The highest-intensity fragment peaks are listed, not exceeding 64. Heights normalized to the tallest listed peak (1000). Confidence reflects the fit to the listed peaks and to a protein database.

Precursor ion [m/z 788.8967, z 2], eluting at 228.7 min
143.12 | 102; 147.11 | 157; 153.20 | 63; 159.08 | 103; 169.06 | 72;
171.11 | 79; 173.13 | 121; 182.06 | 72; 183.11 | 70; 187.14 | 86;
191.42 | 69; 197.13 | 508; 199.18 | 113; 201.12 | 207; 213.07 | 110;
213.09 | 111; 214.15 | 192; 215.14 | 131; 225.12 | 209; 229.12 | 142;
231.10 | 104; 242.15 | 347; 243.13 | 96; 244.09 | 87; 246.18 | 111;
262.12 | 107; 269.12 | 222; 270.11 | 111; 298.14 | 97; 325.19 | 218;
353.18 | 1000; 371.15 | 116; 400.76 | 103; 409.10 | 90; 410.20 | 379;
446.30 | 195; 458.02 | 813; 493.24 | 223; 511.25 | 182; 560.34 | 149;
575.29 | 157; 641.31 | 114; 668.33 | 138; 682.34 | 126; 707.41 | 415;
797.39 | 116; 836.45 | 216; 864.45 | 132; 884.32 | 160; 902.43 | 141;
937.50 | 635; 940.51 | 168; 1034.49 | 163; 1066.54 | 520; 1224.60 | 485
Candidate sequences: {"[-17.0265]-QIQGTETEFNSLVK": "confident, 99%"}
PTMs: cyclisation to pyroglutamate on the N-terminus
Calculated mass: 1575.7781 Da
Mass error: +0.5 ppm
Matched intensity: 64%
Bond coverage: 11 of 13
Organism: Homo sapiens
Residues the ladder does not order: Q1-I2, S11-L12
Annotated peaks:
147.11	y1
159.08	internal GT
173.13	internal SL-CO
183.11	internal SL-H2O
197.13	a2
201.12	internal SL
213.09	internal TE-H2O
214.15	internal IQ-CO
225.12	b2
231.10	internal TE
242.15	internal IQ
246.18	y2
262.12	internal FN
325.19	a3
353.18	b3
410.20	b4
446.30	y4
493.24	b5-H2O
511.25	b5
560.34	y5
575.29	y10-H2O++
707.41	y6
836.45	y7
937.50	y8
1066.54	y9
1224.60	y11

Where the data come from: Origin (species): Homo sapiens. SILAC arginine labelling, urea lysis, 1:1 mixing, Lys-C and trypsin digestion, HILIC peptide fractionation, nano reversed-phase C18 50 cm column LC-MS/MS on a Q Exactive, Top10 data-dependent acquisition. Conditions of this sample: strain: U2OS; material: whole cell lysate; method: SILAC (light vs heavy arginine), Q Exactive Top10 DDA. The proteins underwent trypsin digestion. Dissociation method: HCD.